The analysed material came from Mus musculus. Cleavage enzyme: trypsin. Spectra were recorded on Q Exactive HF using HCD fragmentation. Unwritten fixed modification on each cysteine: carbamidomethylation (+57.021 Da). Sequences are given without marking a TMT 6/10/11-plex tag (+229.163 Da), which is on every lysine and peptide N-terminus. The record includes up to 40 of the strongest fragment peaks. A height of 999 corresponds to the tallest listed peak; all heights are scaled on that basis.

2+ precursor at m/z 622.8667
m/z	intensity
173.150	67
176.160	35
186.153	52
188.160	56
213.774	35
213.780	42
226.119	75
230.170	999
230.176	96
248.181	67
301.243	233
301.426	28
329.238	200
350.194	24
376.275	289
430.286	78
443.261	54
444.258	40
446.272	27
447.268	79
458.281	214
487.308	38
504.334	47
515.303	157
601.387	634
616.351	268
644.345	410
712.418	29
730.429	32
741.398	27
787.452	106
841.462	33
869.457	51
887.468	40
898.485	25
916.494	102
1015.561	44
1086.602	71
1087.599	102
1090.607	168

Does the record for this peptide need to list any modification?
None to report.

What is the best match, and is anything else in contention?
#1 VEGEPQK	99%

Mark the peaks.
226.12 int PQ, 230.17 tag ion, 301.24 a1+, 329.24 b1+, 376.28 y1+, 430.29 a2+, 458.28 b2+, 487.31 a3+, 504.33 y2+, 515.30 b3+, 601.39 y3+, 616.35 a4+, 644.35 b4+, 712.42 y4-H2O+, 730.43 y4+, 741.40 b5+, 787.45 y5+, 841.46 a6+, 869.46 b6+, 898.49 y6-H2O+, 916.49 y6+

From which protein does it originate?
SH3 and multiple ankyrin repeat domains protein 1 (Shank1, D3YZU1), residues 1124 to 1130.